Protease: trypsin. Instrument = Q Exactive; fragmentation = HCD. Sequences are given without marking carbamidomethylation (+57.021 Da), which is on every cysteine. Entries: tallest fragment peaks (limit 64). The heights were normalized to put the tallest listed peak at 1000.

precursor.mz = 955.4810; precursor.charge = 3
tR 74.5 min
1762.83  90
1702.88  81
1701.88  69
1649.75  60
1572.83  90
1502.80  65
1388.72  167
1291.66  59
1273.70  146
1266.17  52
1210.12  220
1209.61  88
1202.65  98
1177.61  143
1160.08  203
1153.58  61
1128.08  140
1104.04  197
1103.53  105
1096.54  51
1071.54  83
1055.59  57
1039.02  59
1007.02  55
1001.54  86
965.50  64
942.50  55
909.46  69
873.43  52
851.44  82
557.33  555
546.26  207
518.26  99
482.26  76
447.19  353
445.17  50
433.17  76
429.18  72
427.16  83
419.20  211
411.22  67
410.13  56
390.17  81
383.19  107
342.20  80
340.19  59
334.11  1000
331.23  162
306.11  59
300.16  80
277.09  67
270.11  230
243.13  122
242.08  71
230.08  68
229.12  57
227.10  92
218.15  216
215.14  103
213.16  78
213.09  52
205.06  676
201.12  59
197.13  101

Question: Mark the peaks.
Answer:
201.12	y2-NH3
205.06	b2
213.09	internal DP
213.16	internal IV
215.14	internal EI-CO
218.15	y2
227.10	internal PE
229.12	internal LD
243.13	internal EI
270.11	b3-CH4SO
277.09	internal EM[Oxidation]
300.16	internal GEI
306.11	a3
331.23	y3
334.11	b3
340.19	internal PEI
342.20	internal EIV
383.19	b4-CH4SO
390.17	internal IEM[Oxidation]
411.22	internal PEIA
419.20	a4
429.18	b4-H2O
447.19	b4
482.26	b5-CH4SO
518.26	a5
546.26	b5
557.33	y5
851.44	y15^2
942.50	y8
965.50	y17^2
1007.02	y18-CH4SO^2
1039.02	y18^2
1055.59	y9
1071.54	y19-CH4SO^2
1103.53	y19^2
1104.04	y19^2+i
1128.08	y20-CH4SO^2
1160.08	y20^2
1177.61	y21-CH4SO^2
1202.65	y10
1209.61	y21^2
1210.12	y21^2+i
1266.17	y22^2
1273.70	y11
1388.72	y12
1572.83	y14
1701.88	y15
1702.88	y15+i

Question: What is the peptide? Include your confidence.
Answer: M[Oxidation]GEIVIEM[Oxidation]LDEAIDAFINRDPEIAK [99%]

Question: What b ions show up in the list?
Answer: b2, b3, b4 and b5.